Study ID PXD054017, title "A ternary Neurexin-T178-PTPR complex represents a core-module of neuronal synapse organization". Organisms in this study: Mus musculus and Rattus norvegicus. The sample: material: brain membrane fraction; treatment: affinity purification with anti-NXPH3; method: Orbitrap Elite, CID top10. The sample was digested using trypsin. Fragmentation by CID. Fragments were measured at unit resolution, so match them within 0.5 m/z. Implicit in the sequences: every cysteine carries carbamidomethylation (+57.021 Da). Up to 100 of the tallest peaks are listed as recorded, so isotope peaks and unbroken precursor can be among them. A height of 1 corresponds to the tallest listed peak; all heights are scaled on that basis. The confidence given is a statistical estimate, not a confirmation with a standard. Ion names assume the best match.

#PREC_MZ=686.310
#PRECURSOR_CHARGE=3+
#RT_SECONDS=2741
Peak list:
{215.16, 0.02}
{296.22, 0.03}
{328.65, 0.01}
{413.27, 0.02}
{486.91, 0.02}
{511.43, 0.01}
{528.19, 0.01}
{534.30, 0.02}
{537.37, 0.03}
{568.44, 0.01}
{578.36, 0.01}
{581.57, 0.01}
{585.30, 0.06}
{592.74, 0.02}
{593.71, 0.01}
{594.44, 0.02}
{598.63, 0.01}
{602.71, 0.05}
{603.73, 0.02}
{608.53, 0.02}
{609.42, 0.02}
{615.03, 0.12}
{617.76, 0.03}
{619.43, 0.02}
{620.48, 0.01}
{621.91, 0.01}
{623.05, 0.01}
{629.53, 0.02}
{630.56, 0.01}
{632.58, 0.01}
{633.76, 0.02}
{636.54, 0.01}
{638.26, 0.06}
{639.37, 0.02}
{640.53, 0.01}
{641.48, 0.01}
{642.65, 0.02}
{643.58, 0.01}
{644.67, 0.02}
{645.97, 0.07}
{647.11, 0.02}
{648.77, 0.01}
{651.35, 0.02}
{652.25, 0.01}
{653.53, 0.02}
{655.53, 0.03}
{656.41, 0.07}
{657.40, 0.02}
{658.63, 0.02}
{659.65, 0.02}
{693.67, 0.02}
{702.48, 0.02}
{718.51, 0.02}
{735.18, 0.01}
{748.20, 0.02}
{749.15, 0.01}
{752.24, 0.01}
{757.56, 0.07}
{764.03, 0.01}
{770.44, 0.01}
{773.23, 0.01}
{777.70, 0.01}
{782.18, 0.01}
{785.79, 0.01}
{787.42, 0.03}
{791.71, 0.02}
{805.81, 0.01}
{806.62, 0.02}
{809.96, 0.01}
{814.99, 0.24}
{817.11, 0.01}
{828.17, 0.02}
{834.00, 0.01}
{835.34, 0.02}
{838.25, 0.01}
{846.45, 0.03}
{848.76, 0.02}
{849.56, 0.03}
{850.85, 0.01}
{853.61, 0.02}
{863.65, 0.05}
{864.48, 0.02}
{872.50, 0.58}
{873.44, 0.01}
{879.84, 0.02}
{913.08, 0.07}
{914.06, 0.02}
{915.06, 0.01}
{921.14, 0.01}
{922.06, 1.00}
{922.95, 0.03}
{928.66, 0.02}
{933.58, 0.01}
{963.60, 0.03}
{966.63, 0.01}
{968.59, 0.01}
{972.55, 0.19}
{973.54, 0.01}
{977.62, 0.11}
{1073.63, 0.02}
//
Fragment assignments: [(215.16, "b2"), (296.22, "b3-H2O"), (413.27, "y3"), (486.91, "y9^2"), (537.37, "y10^2"), (585.30, "y5"), (615.03, "y17^3"), (656.41, "y6"), (657.40, "y6 isotope"), (787.42, "y7"), (814.99, "y15^2"), (872.50, "y16^2"), (922.06, "y17^2"), (972.55, "y9 or y18^2")]
Best hit: LTVDD(-18.01)QQAMTGQMAGDHTR, 70%; other, 30%